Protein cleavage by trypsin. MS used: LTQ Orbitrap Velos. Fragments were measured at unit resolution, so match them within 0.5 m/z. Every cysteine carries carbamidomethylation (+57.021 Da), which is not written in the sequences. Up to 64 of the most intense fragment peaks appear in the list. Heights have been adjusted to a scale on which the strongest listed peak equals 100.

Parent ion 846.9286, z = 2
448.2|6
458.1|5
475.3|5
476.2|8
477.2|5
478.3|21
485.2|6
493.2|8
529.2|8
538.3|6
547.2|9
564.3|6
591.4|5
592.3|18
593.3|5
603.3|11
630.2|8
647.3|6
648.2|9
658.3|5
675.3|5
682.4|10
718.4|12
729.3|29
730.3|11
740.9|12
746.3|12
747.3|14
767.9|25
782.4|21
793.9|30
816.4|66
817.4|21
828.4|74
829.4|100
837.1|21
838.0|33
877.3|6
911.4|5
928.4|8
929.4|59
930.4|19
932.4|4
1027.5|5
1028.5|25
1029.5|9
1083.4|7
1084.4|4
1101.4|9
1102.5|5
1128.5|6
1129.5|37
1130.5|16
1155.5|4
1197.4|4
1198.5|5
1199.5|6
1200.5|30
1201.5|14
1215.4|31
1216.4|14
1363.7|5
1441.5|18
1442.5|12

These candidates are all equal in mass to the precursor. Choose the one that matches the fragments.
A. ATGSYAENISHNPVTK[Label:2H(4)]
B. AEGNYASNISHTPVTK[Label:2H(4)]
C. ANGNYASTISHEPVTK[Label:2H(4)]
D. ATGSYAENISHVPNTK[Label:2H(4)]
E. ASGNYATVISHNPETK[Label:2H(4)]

ASGNYATVISHNPETK[Label:2H(4)], candidate E.

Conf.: very high, 99%
Identified fragments: 475.3 -> b5-H2O, 476.2 -> b5-NH3, 478.3 -> y4, 493.2 -> b5, 547.2 -> b6-NH3, 564.3 -> b6, 592.3 -> y5, 593.3 -> y5 iso1, 647.3 -> b7-H2O, 648.2 -> b7-NH3, 682.4 -> y12++, 729.3 -> y6, 730.3 -> y6 iso1, 746.3 -> b8-H2O, 747.3 -> b8-NH3, 767.9 -> y14++, 816.4 -> y7, 817.4 -> y7 iso1, 838.0 -> prec-H2O++, 877.3 -> b9, 911.4 -> y8-H2O, 929.4 -> y8, 930.4 -> y8 iso1, 1028.5 -> y9, 1029.5 -> y9 iso1, 1083.4 -> b11-H2O, 1101.4 -> b11, 1102.5 -> b11 iso1, 1129.5 -> y10, 1130.5 -> y10 iso1, 1197.4 -> b12-H2O, 1198.5 -> b12-NH3, 1200.5 -> y11, 1201.5 -> y11 iso1, 1215.4 -> b12, 1216.4 -> b12 iso1, 1363.7 -> y12, 1441.5 -> b14, 1442.5 -> b14 iso1